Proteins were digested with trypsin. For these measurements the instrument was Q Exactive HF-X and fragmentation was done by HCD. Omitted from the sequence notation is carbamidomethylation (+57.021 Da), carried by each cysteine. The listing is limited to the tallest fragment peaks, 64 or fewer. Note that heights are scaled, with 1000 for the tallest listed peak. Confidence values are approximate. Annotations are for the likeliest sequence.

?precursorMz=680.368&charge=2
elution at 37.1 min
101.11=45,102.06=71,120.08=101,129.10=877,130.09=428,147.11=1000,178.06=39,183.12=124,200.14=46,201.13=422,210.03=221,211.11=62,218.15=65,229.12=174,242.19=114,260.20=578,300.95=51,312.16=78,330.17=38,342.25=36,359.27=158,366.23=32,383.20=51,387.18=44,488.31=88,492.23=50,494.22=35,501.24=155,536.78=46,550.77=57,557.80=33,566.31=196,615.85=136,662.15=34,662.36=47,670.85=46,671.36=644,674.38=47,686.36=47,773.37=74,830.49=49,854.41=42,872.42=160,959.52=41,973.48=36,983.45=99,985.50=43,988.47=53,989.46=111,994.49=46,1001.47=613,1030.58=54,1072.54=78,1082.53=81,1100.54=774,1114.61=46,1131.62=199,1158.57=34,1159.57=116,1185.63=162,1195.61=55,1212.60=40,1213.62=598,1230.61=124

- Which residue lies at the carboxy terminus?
  K (lysine).

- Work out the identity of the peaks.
  y1+ = 147.11; y2+ = 260.20; y3+ = 359.27; y4+ = 488.31; y6+ = 674.38; y7+ = 830.49; y8+ = 959.52; y9+ = 1030.58; y10+ = 1131.62; y10++ = 566.31; y11++ = 615.85; b2+ = 229.12; b3+ = 330.17; b6+ = 686.36; b8+ = 872.42; b9+ = 1001.47; b9++ = 501.24; b10+ = 1100.54; b10++ = 550.77; b11+ = 1213.62; y1-H2O+ = 129.10; y1-NH3+ = 130.09; y2-H2O+ = 242.19; y10-NH3++ = 557.80; b2-H2O+ = 211.11; b3-H2O+ = 312.16; b4-H2O+ = 383.20; b8-H2O+ = 854.41; b9-H2O+ = 983.45; b9-H2O++ = 492.23; b10-H2O+ = 1082.53; b11-H2O+ = 1195.61; a1+ = 102.06; a2+ = 201.13; a9+ = 973.48; a10+ = 1072.54; a11+ = 1185.63; p-H2O++ = 671.36; imm(K) = 101.11

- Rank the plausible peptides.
  EVTAERGEEVLK (0.99)

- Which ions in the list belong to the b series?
  b2, b3, b6, b8, b9, b10 and b11.

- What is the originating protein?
  Aminopeptidase (ampS, A0A2X0QC18, Brochothrix thermosphacta), residues 291 to 302 (shared; other genes: 1).